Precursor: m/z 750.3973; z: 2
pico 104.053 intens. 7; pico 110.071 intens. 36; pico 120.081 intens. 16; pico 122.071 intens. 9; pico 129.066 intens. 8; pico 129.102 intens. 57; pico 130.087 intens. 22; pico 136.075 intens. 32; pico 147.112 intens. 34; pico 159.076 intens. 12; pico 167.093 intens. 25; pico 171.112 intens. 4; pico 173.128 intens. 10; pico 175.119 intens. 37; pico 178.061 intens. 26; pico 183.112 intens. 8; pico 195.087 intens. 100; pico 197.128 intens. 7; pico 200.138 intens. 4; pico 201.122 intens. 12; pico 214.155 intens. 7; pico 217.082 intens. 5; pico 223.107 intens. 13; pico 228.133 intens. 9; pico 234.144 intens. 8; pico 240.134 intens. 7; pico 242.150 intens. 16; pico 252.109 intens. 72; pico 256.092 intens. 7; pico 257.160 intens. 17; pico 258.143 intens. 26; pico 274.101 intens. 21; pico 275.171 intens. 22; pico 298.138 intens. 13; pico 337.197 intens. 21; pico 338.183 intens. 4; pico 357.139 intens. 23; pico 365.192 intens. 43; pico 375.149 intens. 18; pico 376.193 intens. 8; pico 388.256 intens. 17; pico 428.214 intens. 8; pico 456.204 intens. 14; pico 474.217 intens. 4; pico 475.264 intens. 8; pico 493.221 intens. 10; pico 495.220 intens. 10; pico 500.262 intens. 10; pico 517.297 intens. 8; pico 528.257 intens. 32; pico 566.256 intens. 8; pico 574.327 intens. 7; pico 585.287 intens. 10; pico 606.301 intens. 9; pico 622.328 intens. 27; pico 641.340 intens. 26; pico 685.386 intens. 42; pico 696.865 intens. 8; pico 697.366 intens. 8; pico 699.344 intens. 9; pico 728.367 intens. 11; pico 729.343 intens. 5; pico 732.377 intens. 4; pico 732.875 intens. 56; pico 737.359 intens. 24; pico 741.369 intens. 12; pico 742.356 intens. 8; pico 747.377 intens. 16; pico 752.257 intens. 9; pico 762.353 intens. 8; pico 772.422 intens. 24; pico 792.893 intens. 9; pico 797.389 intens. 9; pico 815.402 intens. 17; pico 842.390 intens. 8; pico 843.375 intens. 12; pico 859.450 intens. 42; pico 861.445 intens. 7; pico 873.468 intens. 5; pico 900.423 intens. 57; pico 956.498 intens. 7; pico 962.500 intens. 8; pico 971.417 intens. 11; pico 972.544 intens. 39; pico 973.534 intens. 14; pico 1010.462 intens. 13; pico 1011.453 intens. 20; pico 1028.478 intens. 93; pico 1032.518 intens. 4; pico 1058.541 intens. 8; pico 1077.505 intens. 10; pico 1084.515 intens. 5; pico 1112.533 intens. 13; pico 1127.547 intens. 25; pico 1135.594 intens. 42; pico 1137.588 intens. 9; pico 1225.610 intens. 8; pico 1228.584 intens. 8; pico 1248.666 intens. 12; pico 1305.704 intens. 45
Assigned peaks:
y_1 147.112
y_2 275.171
y_3 388.256
y_4 517.297
y_6 685.386
y_7 772.422
y_8 859.450
y_10 1135.594
y_12 1305.704
b_2 195.087
b_3 252.109
b_4 365.192
b_5 528.257
b_6 641.340
b_7 728.367
b_8 815.402
b_11 1112.533
b_12 1225.610
y_1-H2O 129.102
y_1-NH3 130.087
y_2-H2O 257.160
y_2-NH3 258.143
b_8-H2O 797.389
a_2 167.093
a_4 337.197
a_5 500.262
internal-GL 171.112
internal-LS-CO 173.128
internal-LS-H2O 183.112
internal-LS 201.122
internal-IQ-CO 214.155
internal-IQ 242.150
internal-PAE 298.138
H immonium 110.071
Y immonium 136.075
Proposed sequence: GHGLYLSSPAEIQK (near certain, 99%)
Modified residues: none; Molecular formula: C67H106N18O21; Bonds covered: 11 of 13; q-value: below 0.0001; Observed mass: 1498.780 Da
Probable co-eluting peptide: TGDTVQYDNGIYR [z=2] - b_2 159.076, y_1 175.119, b_3 274.101, y_2 338.183, b_4 375.149, b_5 474.217, y_5 622.328, y_6 737.359, y_7 900.423, y_8 1028.478, y_9 1127.547

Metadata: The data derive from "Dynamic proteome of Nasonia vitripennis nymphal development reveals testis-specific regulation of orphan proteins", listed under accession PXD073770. The sample is from Nasonia vitripennis. Digested with trypsin. Which instrument? Q Exactive HF.